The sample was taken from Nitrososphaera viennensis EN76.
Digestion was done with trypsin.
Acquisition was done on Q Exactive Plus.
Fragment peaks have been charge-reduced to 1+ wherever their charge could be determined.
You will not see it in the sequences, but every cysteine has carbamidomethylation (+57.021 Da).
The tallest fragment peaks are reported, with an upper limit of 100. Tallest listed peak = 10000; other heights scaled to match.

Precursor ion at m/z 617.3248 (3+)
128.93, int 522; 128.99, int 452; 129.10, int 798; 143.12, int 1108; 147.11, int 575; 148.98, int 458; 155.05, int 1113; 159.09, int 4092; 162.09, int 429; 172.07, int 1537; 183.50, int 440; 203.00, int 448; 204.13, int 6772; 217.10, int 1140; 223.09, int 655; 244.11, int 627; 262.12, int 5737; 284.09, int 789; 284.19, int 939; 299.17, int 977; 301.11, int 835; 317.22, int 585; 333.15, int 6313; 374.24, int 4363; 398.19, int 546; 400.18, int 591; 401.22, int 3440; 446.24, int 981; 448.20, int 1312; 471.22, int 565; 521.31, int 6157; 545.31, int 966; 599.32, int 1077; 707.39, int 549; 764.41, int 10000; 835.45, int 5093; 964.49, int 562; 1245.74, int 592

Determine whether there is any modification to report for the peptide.
No modification to report.

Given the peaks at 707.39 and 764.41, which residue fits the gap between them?
The separation is 57.02, consistent with glycine (G) at residue mass 57.02.

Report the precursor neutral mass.
M = (m/z − 1.00728) × 3 = 1848.953 Da.

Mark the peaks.
y(1) 147.11; y(2) 204.13; y(3) 317.22; y(4) 374.24; y(5) 521.31; y(6) 707.39; y(7) 764.41; y(8) 835.45; y(9) 964.49; b(2) 262.12; b(3) 333.15; b(4) 446.24; b(5) 545.31; y(1)-H2O 129.10; b(2)-H2O 244.11; b(6)-NH3 599.32; int GN 172.07; int ALV 284.19; int NAL 299.17; int GNE 301.11; int VGNE 400.18; int GWFG 448.20; W immonium 159.09

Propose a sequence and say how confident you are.
FNALVAVGNEAGWFGIGK (almost certain, 99%)

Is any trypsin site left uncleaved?
Missed cleavages: none.

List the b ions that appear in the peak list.
b2, b3, b4 and b5.

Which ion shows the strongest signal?
The m/z 764.41 peak is y(7), meaning the last 7 residues (GWFGIGK), charge 1+.

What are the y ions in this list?
y1, y2, y3, y4, y5, y6, y7, y8 and y9.